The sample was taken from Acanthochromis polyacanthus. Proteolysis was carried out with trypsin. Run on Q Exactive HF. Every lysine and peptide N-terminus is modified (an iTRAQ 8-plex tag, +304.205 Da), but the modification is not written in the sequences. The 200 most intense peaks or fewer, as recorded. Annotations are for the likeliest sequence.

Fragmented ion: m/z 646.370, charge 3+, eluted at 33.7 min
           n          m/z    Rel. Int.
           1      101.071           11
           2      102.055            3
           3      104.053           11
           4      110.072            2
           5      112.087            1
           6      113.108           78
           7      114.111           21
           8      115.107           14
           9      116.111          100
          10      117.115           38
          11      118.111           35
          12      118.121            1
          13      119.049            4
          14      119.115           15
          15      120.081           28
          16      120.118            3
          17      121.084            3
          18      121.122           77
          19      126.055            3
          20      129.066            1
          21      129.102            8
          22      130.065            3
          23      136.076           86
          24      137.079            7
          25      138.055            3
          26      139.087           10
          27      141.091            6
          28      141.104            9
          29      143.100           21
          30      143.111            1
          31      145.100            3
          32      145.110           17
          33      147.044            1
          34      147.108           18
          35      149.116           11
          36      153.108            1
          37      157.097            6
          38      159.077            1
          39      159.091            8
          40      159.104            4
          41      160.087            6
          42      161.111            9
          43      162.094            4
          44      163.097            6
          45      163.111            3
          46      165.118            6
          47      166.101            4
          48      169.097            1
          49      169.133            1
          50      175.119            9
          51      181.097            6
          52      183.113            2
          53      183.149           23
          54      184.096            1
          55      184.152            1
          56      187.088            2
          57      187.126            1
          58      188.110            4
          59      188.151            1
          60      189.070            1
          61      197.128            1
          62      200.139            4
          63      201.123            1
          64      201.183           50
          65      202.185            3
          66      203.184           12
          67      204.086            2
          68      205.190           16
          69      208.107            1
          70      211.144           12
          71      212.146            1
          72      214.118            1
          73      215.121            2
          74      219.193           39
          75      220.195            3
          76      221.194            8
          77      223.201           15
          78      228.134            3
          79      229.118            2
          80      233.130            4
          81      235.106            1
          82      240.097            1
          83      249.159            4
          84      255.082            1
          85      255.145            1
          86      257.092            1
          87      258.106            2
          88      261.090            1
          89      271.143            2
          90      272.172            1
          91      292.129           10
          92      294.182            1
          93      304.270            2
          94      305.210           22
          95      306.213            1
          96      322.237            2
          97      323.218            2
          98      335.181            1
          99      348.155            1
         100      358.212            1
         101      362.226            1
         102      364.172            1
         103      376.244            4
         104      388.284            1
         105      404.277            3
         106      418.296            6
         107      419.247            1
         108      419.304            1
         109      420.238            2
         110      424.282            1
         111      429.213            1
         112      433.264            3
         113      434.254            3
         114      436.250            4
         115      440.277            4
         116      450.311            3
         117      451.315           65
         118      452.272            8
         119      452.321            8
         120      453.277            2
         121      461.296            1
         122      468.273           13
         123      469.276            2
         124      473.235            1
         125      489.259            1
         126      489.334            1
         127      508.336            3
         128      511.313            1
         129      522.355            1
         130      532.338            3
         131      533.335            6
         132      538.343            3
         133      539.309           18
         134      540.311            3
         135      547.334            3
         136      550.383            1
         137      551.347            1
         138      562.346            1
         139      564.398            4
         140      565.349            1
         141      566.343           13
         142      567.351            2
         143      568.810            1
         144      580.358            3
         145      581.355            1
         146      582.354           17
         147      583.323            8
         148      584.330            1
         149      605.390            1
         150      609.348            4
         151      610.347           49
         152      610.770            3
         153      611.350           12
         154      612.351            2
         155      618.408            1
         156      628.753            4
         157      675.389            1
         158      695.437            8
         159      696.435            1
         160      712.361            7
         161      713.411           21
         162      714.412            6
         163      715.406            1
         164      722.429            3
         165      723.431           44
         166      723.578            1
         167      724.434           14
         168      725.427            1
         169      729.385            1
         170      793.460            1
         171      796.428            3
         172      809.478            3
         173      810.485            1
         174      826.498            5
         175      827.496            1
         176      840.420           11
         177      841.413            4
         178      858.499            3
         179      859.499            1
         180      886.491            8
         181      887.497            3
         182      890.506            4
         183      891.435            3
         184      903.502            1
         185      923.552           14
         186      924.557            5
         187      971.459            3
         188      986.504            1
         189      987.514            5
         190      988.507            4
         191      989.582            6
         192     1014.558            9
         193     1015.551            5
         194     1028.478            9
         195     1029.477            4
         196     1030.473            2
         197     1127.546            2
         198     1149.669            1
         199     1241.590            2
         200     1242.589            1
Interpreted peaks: 451.315 y1 +K, 566.343 y2 +D, 713.411 y3 +F, 826.498 y4 +L, 923.552 y5 +P, 468.273 b1 +Y, 539.309 b2 +A, 610.347 b3 +A, 723.431 b4 +L, 886.491 b5 +Y, 1014.558 b6 +Q, 809.478 y4-17, 440.277 a1, 511.313 a2, 582.354 a3, 695.437 a4, 858.499 a5, 358.212 PLF internal, 473.235 PLFD internal, 101.071 Imm-Q, 136.076 Imm-Y, 305.210 cleaved tag, 113.108 reporter, 114.111 reporter, 115.107 reporter, 116.111 reporter, 117.115 reporter, 118.111 reporter, 118.121 reporter, 119.115 reporter, 120.118 reporter, 121.122 reporter, 137.079 Imm-Y iso1, 306.213 cleaved tag iso1, 452.321 y1 iso1, 469.276 b1 iso1, 540.311 b2 iso1, 567.351 y2 iso1, 611.350 b3 iso1, 612.351 b3 iso2, 696.435 a4 iso1, 714.412 y3 iso1, 724.434 b4 iso1, 810.485 y4-17 iso1, 827.496 y4 iso1, 859.499 a5 iso1, 887.497 b5 iso1, 924.557 y5 iso1
Putative IDs:
- YAALYQPLFDK (confidence 99%)
Mods: only the fixed ones
Elemental formula: C79[13C]14H141N19[15N]2O23
Calculated mass: 1936.0920 Da
Share of listed intensity explained: 56%
Observed mass: 1936.088 Da
Stretches of unproven order: none